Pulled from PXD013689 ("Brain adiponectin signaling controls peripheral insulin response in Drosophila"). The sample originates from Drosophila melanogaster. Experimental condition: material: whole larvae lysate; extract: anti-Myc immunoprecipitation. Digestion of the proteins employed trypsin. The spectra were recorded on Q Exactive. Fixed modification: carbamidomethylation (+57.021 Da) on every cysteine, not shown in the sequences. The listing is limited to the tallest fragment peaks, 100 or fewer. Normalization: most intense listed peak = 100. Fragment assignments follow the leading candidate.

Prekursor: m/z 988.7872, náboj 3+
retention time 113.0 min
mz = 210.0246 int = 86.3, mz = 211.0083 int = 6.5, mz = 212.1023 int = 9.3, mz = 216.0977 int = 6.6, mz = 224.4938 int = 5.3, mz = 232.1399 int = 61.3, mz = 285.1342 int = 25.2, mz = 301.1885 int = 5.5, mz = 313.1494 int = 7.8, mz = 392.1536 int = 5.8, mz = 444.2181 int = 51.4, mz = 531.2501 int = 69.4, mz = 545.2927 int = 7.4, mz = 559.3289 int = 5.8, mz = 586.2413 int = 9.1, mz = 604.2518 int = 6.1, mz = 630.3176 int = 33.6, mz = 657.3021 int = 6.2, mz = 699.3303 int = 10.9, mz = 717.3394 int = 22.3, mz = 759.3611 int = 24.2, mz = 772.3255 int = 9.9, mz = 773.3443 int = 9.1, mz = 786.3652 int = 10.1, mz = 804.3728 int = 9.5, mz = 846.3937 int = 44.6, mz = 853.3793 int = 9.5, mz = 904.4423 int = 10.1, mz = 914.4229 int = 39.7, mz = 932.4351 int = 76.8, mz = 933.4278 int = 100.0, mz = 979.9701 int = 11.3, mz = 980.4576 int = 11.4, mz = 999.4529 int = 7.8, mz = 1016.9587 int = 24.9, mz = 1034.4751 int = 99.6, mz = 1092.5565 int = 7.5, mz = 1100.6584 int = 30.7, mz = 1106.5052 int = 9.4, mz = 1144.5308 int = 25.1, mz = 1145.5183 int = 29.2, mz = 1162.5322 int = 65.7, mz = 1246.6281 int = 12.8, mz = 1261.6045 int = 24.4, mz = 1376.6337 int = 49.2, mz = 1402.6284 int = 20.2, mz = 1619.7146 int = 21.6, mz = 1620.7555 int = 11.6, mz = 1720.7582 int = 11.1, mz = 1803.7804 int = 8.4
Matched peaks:
- y2 +GR, 232.1399
- y4 +PD, 444.2181
- y5 +S, 531.2501
- y6 +V, 630.3176
- y7 +E, 759.3611
- y8 +S, 846.3937
- y9 +S, 933.4278
- y10 +T, 1034.4751
- y11 +Q, 1162.5322
- y12 +V, 1261.6045
- y13 +D, 1376.6337
- y15 +GW, 1619.7146
- y16 +T, 1720.7582
- y19²⁺ +PNT, 1016.9587
- b2 +FH, 285.1342
- b5 +SMT, 604.2518
- b6 +L, 717.3394
- b7 +S, 804.3728
- b8 +Q, 932.4351
- b13, 1402.6284
- y11-H2O, 1144.5308
- y11-NH3, 1145.5183
- y14-NH3²⁺, 773.3443
- y17-H2O, 1803.7804
- b5-H2O, 586.2413
- b6-H2O, 699.3303
- b7-H2O, 786.3652
- b8-H2O, 914.4229
- PN internal, 212.1023
- SQ internal, 216.0977
- SQP internal, 313.1494
- PNTTGW internal, 657.3021
Candidates:
#1 FHSMTLSQPNTTGWDVQTSSEVSPDGR - high
Modifications: none | Calculated mass: 2963.3356 Da | Explained intensity: 80% | Bond coverage: 19 of 26 | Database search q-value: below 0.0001 | Measured neutral mass: 2963.340 Da | Order not fixed by the main ion series: F1-H2, S3-T5, P9-T11, P24-D25, G26-R27